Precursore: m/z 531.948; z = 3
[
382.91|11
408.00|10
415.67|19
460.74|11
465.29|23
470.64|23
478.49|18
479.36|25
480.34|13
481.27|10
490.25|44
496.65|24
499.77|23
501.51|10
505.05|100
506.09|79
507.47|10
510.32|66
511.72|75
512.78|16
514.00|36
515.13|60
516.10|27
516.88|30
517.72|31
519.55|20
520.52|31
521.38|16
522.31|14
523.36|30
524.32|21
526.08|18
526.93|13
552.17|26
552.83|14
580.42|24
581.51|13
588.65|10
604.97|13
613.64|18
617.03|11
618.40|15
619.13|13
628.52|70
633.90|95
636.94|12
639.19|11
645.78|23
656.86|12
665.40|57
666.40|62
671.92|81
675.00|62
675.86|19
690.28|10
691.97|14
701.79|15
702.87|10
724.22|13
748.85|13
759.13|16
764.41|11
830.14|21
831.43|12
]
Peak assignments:
- y6++, 382.91
- b7++, 415.67
- b8++, 465.29
- b4, 515.13
- b4 isotope, 516.10
- prec-H2O+++, 526.08
- y4, 552.17
- y10++, 618.40
- y5, 665.40
- y11++, 675.00
- b12++, 724.22
- b6, 759.13
- y6, 764.41
- b7, 830.14
Rank 1: (+57.02)-GMLREDAVLEYLK (65%); GM(+57.02)LREDAVLEYLK (5%); something unlisted (30%)

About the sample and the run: Proteins were proteolysed with trypsin. Peptide fragmentation: CID. The fragment scans are low resolution (about ±0.5 m/z).